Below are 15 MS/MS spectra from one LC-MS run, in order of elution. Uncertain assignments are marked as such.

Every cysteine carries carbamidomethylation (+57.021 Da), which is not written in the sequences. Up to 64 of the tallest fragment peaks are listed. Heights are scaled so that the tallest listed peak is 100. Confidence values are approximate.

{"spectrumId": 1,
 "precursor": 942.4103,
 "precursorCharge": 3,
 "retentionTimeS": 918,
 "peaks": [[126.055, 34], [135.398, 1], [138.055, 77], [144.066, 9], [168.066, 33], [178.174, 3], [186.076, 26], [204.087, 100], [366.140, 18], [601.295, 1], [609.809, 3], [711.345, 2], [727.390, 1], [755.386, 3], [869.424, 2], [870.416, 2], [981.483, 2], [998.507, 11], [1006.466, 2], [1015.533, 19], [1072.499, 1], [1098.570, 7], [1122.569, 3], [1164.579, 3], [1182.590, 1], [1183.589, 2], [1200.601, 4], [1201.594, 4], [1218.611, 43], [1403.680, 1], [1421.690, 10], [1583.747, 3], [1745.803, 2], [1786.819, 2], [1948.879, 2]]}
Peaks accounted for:
mz,ion
755.386,b6
869.424,b7 +N
601.295,b5-NH3
727.390,a6
138.055,HexNAc fragment
144.066,HexNAc fragment
168.066,HexNAc-2H2O
186.076,HexNAc-H2O
204.087,HexNAc
366.140,HexHexNAc
609.809,Y1++
711.345,Y2++
1015.533,Y0
1218.611,Y1
1421.690,Y2
1583.747,Y3
1745.803,Y4
Top hit: VIYQNHNK plus an N-glycan near 1810 Da; its composition is open, 90%
Measured neutral mass: 2824.209 Da

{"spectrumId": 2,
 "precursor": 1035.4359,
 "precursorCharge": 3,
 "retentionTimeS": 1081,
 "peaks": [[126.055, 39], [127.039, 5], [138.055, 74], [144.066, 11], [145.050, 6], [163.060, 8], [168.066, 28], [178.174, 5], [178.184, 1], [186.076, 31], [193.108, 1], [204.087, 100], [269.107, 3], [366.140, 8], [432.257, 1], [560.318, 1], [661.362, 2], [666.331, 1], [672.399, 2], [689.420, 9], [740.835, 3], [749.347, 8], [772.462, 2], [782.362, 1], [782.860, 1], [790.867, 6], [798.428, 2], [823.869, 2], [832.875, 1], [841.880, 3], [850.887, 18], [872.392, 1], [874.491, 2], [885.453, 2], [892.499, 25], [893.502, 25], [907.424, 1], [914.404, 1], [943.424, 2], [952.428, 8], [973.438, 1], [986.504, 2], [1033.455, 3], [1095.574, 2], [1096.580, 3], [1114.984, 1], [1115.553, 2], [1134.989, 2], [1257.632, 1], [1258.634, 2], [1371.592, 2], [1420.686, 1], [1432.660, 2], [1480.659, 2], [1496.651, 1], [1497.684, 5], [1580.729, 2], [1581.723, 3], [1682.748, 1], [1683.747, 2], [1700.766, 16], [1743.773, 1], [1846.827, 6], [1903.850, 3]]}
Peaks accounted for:
mz,ion
432.257,y4
560.318,y5 +Q
661.362,y6 +T
798.428,y7 +H
885.453,y8 +S
986.504,y9 +T
1115.553,y10 +E
269.107,b2 +HM
138.055,HexNAc fragment
144.066,HexNAc fragment
168.066,HexNAc-2H2O
186.076,HexNAc-H2O
204.087,HexNAc
366.140,HexHexNAc
749.347,Y0++
850.887,Y1++
952.428,Y2++
1033.455,Y3++
1497.684,Y0
1700.766,Y1
1846.827,Y1+Fuc
1903.850,Y2
Top hit: HMN[Glycan:HexNAc4Hex4Fuc1]ETSHTQGSLR, 90%
Molecular formula: C121H198N26O66S | Precursor mass error: +6.5 ppm | Bonds covered: 8 of 12 | Measured neutral mass: 3103.286 Da

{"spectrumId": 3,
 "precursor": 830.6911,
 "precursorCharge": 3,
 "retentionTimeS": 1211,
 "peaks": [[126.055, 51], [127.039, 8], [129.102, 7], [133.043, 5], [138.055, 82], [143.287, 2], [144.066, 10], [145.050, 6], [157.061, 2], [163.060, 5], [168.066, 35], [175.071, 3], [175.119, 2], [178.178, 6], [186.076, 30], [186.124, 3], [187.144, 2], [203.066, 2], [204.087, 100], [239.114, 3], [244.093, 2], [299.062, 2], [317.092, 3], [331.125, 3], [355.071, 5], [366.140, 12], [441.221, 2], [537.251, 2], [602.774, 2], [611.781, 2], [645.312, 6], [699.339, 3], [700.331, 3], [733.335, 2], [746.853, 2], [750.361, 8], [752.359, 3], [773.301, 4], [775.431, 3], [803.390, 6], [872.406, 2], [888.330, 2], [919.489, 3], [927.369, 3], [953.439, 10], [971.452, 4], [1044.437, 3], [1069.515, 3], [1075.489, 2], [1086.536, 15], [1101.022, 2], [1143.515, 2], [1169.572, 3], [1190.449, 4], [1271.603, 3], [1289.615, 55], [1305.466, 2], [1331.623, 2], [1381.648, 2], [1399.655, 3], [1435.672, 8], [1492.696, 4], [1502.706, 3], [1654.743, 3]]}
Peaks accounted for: no ion series assigned
Top hit: no confident match
Measured neutral mass: 2489.051 Da

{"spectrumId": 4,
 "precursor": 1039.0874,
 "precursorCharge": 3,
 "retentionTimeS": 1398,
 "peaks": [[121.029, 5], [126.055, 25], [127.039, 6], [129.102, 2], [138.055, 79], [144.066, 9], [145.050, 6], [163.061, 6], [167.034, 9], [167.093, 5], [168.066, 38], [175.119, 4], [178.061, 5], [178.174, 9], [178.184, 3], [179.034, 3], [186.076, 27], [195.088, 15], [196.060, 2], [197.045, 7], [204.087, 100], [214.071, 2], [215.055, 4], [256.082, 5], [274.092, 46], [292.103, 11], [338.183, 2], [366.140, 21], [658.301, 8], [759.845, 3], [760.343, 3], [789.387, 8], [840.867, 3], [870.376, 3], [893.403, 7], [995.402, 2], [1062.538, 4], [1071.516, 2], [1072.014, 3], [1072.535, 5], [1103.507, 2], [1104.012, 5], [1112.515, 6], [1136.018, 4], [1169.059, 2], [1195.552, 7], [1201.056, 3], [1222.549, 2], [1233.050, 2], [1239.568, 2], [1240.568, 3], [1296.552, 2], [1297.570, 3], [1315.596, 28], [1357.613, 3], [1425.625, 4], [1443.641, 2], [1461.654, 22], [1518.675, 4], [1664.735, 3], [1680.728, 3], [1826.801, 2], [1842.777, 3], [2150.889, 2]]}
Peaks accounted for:
mz,ion
175.119,y1 +R
338.183,y2 +Y
870.376,y7
138.055,HexNAc fragment
144.066,HexNAc fragment
168.066,HexNAc-2H2O
186.076,HexNAc-H2O
204.087,HexNAc
274.092,NeuAc-H2O
292.103,NeuAc
366.140,HexHexNAc
658.301,Y1++
759.845,Y2++
840.867,Y3++
1112.515,Y0
1315.596,Y1
1461.654,Y1+Fuc
1518.675,Y2
1664.735,Y2+Fuc
1680.728,Y3
1842.777,Y4
760.343,Y2++ M+1
Top hit: KNASNMEYR carrying about 2003 Da of N-glycan of unsettled composition, 90%
Measured neutral mass: 3114.240 Da

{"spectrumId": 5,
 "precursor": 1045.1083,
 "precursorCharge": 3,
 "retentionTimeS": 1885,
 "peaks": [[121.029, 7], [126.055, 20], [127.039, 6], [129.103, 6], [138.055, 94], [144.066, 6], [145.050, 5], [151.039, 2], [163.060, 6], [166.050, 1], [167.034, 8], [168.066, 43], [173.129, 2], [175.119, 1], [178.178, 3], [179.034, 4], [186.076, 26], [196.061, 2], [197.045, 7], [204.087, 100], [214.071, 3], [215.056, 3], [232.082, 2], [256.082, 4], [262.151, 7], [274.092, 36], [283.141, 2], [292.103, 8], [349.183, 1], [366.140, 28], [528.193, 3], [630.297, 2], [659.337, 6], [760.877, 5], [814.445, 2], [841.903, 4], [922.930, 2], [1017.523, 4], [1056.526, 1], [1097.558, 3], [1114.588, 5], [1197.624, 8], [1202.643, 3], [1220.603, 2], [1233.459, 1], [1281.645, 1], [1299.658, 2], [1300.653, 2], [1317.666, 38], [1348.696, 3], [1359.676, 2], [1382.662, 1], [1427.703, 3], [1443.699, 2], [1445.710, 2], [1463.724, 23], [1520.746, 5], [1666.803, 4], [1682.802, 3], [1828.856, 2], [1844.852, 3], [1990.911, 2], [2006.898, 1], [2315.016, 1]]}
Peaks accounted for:
mz,ion
175.119,y1 +R
262.151,y2 +S
814.445,y7
283.141,b3-H2O
138.055,HexNAc fragment
144.066,HexNAc fragment
168.066,HexNAc-2H2O
186.076,HexNAc-H2O
204.087,HexNAc
274.092,NeuAc-H2O
292.103,NeuAc
366.140,HexHexNAc
528.193,Hex2HexNAc
659.337,Y1++
760.877,Y2++
841.903,Y3++
922.930,Y4++
1114.588,Y0
1317.666,Y1
1463.724,Y1+Fuc
1520.746,Y2
1666.803,Y2+Fuc
1682.802,Y3
1844.852,Y4
2006.898,Y5
Top hit: DGKPLLN[Glycan:HexNAc3Hex6Fuc1NeuAc1]DSR, 90%
Molecular formula: C123H205N19O74 | Precursor mass error: +5.4 ppm | Bonds covered: 3 of 9 | Measured neutral mass: 3132.303 Da

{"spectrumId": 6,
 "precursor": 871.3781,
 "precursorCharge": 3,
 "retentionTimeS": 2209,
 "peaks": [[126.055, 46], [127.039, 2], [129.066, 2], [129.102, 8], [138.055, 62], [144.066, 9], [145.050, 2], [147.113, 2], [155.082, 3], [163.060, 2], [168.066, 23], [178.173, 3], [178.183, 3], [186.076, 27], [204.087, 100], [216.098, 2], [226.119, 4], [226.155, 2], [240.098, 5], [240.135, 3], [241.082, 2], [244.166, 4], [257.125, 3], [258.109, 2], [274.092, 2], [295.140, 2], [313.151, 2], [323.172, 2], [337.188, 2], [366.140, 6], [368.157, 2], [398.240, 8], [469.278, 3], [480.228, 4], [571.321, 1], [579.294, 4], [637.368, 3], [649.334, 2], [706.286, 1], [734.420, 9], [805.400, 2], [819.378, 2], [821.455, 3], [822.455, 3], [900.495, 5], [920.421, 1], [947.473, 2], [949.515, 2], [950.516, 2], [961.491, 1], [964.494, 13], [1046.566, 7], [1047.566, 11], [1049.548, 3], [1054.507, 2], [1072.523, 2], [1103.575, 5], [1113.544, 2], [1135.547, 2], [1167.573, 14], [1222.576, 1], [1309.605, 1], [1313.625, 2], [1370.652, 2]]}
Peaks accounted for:
mz,ion
147.113,y1 +K
480.228,y3 +WM[Oxidation]
579.294,y4 +V
129.102,y1-H2O
138.055,HexNAc fragment
144.066,HexNAc fragment
168.066,HexNAc-2H2O
186.076,HexNAc-H2O
204.087,HexNAc
366.140,HexHexNAc
964.494,Y0
1167.573,Y1
1313.625,Y1+Fuc
1370.652,Y2
Top hit: N[Glycan:HexNAc5Hex3Fuc1]ATVVWM[Oxidation]K, 90%
Molecular formula: C107H174N16O56S | Precursor mass error: +5.5 ppm | Bonds covered: 3 of 7 | Measured neutral mass: 2611.112 Da

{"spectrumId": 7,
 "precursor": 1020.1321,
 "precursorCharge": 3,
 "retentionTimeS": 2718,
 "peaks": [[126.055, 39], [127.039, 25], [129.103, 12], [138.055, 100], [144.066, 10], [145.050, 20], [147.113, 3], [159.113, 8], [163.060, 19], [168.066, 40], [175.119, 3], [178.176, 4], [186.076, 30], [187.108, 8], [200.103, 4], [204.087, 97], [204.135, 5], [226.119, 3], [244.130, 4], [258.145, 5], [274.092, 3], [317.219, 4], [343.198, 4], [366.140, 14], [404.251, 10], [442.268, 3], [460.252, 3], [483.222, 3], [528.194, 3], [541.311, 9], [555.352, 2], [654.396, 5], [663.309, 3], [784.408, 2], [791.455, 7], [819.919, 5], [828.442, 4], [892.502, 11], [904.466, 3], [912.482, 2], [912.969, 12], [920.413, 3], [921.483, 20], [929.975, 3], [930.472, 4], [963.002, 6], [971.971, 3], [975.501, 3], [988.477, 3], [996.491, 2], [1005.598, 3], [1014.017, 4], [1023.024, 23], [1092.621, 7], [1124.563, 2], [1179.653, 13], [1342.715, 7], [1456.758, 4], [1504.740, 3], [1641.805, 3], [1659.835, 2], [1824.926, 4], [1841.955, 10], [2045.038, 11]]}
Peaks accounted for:
mz,ion
147.113,y1 +K
204.135,y2 +G
317.219,y3 +I
159.113,y3++
404.251,y4 +S
541.311,y5 +H
654.396,y6 +L
791.455,y7 +H
892.502,y8 +T
1092.621,y10 +SI
1179.653,y11 +S
1342.715,y12 +Y
1456.758,y13 +N
187.108,b2 +SV
258.145,b3 +A
663.309,b6 +QNY
819.919,b15++
129.103,y1-H2O
483.222,b5-NH3
138.055,HexNAc fragment
144.066,HexNAc fragment
168.066,HexNAc-2H2O
186.076,HexNAc-H2O
204.087,HexNAc
366.140,HexHexNAc
528.194,Hex2HexNAc
921.483,Y0++
1023.024,Y1++
1124.563,Y2++
1841.955,Y0
2045.038,Y1
200.103,int. AQ
Top hit: SVAQN[Glycan:HexNAc2Hex5]YSSITHLHSIGK, 90%
Molecular formula: C126H204N26O61 | Precursor mass error: +2.8 ppm | Bonds covered: 14 of 16 | Measured neutral mass: 3057.374 Da

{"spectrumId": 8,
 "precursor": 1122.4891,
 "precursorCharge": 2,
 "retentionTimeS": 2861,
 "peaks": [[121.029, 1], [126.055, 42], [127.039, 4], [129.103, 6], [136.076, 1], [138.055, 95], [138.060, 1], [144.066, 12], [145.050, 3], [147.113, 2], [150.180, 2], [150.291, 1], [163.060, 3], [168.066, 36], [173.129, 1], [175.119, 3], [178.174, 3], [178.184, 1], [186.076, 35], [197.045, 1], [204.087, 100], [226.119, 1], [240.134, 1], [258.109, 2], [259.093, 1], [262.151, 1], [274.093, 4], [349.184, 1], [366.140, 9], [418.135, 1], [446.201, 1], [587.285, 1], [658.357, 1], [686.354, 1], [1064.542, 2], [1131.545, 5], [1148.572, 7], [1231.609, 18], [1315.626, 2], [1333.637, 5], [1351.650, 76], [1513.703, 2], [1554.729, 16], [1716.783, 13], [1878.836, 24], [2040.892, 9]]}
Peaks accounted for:
mz,ion
175.119,y1 +R
262.151,y2 +S
349.184,y3 +S
587.285,b5
686.354,b6 +V
446.201,y4-NH3
658.357,y6-NH3
138.055,HexNAc fragment
144.066,HexNAc fragment
168.066,HexNAc-2H2O
186.076,HexNAc-H2O
204.087,HexNAc
366.140,HexHexNAc
1148.572,Y0
1351.650,Y1
1554.729,Y2
1716.783,Y3
1878.836,Y4
2040.892,Y5
Top hit: GTEWLVN[Glycan:HexNAc3Hex3]SSR, 90%
Molecular formula: C91H146N18O47 | Precursor mass error: +2.2 ppm | Bonds covered: 5 of 9 | Measured neutral mass: 2242.964 Da

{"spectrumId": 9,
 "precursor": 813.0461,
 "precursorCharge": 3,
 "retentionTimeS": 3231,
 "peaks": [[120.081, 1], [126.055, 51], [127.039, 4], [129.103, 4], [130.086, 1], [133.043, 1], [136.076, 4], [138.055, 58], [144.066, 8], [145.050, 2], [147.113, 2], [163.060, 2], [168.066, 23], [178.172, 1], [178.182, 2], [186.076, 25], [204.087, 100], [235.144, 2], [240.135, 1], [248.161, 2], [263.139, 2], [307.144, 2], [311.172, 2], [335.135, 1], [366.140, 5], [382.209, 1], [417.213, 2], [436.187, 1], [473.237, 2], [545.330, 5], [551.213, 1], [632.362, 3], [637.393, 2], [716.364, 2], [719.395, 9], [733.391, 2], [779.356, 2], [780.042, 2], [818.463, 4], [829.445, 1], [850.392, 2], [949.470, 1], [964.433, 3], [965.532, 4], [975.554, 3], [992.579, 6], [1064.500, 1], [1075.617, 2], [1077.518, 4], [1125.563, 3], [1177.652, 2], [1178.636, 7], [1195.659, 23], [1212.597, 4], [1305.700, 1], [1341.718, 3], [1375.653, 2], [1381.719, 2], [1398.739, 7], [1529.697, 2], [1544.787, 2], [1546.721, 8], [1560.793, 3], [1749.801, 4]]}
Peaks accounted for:
mz,ion
147.113,y1 +K
637.393,y5
733.391,b6
129.103,y1-H2O
130.086,y1-NH3
716.364,b6-NH3
829.445,b7-NH3
138.055,HexNAc fragment
144.066,HexNAc fragment
168.066,HexNAc-2H2O
186.076,HexNAc-H2O
204.087,HexNAc
366.140,HexHexNAc
992.579,Y0
1195.659,Y1
1341.718,Y1+Fuc
1398.739,Y2
1544.787,Y2+Fuc
1560.793,Y3
136.076,imm Y
Top hit: QN[Glycan:HexNAc4Hex3Fuc1]ITYLLK, 90%
Molecular formula: C102H169N15O52 | Precursor mass error: +5.1 ppm | Bonds covered: 3 of 7 | Measured neutral mass: 2436.116 Da

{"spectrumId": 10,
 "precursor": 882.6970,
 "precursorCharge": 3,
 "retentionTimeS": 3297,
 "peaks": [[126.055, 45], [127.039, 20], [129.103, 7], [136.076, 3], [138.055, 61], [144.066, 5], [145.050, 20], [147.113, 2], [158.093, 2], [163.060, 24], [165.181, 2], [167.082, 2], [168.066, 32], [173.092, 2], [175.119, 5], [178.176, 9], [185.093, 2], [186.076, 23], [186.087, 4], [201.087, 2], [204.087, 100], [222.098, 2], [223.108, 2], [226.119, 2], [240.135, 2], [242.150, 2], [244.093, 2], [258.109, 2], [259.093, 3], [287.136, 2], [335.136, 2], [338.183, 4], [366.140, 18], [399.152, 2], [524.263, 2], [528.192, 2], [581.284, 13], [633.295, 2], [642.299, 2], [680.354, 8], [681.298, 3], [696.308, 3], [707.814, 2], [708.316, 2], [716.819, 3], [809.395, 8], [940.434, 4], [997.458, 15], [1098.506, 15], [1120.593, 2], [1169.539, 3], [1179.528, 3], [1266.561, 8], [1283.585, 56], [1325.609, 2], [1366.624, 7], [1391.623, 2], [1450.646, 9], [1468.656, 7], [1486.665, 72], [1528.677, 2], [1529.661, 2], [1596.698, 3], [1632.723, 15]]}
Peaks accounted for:
mz,ion
175.119,y1 +R
338.183,y2 +Y
524.263,y3 +W
581.284,y4 +G
680.354,y5 +V
809.395,y6 +E
940.434,y7 +M
997.458,y8 +G
1098.506,y9 +T
1169.539,y10 +A
186.087,b2 +NA
287.136,b3 +T
158.093,a2
138.055,HexNAc fragment
144.066,HexNAc fragment
168.066,HexNAc-2H2O
186.076,HexNAc-H2O
204.087,HexNAc
366.140,HexHexNAc
528.192,Hex2HexNAc
642.299,Y0++
1283.585,Y0
1486.665,Y1
1632.723,Y1+Fuc
173.092,int. AT
136.076,imm Y
Top hit: N[Glycan:HexNAc2Hex5Fuc1]ATGMEVGWYR, 90%
Molecular formula: C108H168N18O56S | Precursor mass error: +4.5 ppm | Bonds covered: 10 of 10 | Measured neutral mass: 2645.069 Da

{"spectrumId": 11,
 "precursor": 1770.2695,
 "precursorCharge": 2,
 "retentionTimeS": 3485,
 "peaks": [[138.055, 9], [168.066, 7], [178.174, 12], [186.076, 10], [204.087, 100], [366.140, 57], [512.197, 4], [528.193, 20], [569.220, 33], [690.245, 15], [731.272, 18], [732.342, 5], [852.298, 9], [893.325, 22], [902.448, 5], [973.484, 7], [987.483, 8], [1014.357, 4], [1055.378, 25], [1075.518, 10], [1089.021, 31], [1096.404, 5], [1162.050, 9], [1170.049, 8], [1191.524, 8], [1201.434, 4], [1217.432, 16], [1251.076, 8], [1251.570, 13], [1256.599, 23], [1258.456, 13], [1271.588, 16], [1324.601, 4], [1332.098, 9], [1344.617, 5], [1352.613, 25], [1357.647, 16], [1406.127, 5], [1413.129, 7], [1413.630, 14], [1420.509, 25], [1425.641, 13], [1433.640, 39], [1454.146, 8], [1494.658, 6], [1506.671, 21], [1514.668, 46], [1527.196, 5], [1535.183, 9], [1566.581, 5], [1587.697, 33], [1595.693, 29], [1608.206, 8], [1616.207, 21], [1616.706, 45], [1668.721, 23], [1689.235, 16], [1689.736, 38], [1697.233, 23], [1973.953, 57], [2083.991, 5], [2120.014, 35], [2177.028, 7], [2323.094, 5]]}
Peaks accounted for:
mz,ion
732.342,y5
902.448,y7 +GI
973.484,y8 +A
1256.599,y11 +PAD
1357.647,y12 +T
138.055,HexNAc fragment
168.066,HexNAc-2H2O
186.076,HexNAc-H2O
204.087,HexNAc
366.140,HexHexNAc
512.197,HexHexNAcFuc
528.193,Hex2HexNAc
987.483,Y1++
1089.021,Y2++
1162.050,Y2+Fuc++
1170.049,Y3++
1251.076,Y4++
1332.098,Y5++
1973.953,Y1
2120.014,Y1+Fuc
2177.028,Y2
2323.094,Y2+Fuc
1251.570,Y4++ M+1
Top hit: ISN[Glycan:HexNAc4Hex5Fuc1]VTPADAGIYYCVK, 90%
Molecular formula: C147H235N23O74S | Precursor mass error: +5.4 ppm | Bonds covered: 5 of 15 | Measured neutral mass: 3538.524 Da

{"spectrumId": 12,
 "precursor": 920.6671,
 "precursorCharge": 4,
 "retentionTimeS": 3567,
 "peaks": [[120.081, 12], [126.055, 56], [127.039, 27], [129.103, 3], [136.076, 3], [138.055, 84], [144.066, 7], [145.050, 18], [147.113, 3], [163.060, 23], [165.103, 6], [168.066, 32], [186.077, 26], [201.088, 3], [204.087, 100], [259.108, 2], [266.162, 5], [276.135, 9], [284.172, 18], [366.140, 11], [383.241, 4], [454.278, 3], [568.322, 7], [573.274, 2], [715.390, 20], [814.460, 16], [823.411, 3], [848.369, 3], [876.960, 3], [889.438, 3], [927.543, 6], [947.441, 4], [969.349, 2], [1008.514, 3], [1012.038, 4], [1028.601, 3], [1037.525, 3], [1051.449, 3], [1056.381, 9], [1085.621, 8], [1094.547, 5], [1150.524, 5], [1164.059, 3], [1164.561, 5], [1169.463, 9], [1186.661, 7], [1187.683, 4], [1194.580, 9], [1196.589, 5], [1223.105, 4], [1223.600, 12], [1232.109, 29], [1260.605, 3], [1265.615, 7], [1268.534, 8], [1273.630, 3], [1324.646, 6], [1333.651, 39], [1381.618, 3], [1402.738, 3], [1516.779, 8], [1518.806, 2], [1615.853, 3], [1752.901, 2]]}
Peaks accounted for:
mz,ion
147.113,y1 +K
284.172,y2 +H
383.241,y3 +V
454.278,y4 +A
568.322,y5 +N
715.390,y6 +F
814.460,y7 +V
927.543,y8 +L
1028.601,y9 +T
1085.621,y10 +G
1186.661,y11 +T
1402.738,y13 +SE
1516.779,y14 +N
1615.853,y15 +V
1752.901,y16 +H
876.960,y16++
1037.525,y19++ +SSF
1094.547,y20++ +N
276.135,b2 +FQ
848.369,b7
947.441,b8 +V
129.103,y1-H2O
266.162,y2-H2O
259.108,b2-NH3
138.055,HexNAc fragment
144.066,HexNAc fragment
168.066,HexNAc-2H2O
186.077,HexNAc-H2O
204.087,HexNAc
366.140,HexHexNAc
889.438,Y1+++
1232.109,Y0++
1333.651,Y1++
120.081,imm F
Top hit: FQN[Glycan:HexNAc2Hex5]SSFHVNSETGTLVFNAVHK, 90%
Molecular formula: C156H239N33O69 | Precursor mass error: +5.0 ppm | Bonds covered: 17 of 21 | Measured neutral mass: 3678.639 Da

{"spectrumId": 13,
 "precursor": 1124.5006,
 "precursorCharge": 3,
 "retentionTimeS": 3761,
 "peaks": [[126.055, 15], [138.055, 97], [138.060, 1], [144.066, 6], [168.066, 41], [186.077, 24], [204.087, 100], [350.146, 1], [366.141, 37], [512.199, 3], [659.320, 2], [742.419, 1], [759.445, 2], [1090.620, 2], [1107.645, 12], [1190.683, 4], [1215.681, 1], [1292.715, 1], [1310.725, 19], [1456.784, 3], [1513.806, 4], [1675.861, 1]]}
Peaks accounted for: no ion series assigned
Top hit: unassigned
Measured neutral mass: 3370.480 Da

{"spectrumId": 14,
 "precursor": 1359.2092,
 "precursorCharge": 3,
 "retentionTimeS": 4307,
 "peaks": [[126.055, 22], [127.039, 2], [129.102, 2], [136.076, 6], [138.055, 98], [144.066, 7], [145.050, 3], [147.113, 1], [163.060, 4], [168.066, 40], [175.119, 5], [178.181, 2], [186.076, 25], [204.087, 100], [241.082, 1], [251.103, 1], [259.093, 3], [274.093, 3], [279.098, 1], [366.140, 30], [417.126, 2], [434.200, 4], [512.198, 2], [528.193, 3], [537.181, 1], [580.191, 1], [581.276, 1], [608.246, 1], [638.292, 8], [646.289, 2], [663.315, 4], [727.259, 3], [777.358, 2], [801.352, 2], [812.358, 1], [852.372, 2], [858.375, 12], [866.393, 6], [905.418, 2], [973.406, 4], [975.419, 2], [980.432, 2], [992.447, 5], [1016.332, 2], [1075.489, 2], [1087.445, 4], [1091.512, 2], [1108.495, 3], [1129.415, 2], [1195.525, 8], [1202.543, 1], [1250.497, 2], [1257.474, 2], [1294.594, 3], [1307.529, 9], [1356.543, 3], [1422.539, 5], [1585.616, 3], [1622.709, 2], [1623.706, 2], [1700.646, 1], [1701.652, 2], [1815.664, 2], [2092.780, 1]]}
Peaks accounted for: no ion series assigned
Top hit: no reliable match
Measured neutral mass: 4074.606 Da

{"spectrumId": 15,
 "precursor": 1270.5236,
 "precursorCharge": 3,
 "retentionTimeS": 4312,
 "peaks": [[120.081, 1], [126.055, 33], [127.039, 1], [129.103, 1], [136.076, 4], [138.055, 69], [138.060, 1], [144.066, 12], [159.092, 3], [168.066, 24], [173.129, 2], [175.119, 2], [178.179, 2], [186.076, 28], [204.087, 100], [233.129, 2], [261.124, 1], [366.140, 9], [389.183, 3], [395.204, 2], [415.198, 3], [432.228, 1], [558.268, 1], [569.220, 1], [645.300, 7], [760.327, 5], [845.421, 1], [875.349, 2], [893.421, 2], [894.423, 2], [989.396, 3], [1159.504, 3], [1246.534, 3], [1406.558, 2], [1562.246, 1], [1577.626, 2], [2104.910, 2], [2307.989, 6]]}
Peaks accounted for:
mz,ion
175.119,y1 +R
395.204,y3 +GY
558.268,y4 +Y
645.300,y5 +S
760.327,y6 +D
875.349,y7 +D
989.396,y8 +N
1159.504,y10 +GL
1246.534,y11 +S
1406.558,y12 +C
1577.626,y14 +GN
415.198,b3 +LDW
138.055,HexNAc fragment
144.066,HexNAc fragment
168.066,HexNAc-2H2O
186.076,HexNAc-H2O
204.087,HexNAc
366.140,HexHexNAc
2104.910,Y0
2307.989,Y1
136.076,imm Y
159.092,imm W
Top hit: LDWLGN[Glycan:HexNAc6Hex3]CSGLNDDSYGYR, 90%
Molecular formula: C156H237N31O77S | Precursor mass error: +4.9 ppm | Bonds covered: 12 of 17 | Measured neutral mass: 3808.549 Da

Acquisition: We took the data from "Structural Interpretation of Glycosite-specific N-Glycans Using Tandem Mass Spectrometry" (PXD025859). Protein cleavage by trypsin. These are HCD spectra acquired on Orbitrap Fusion Lumos.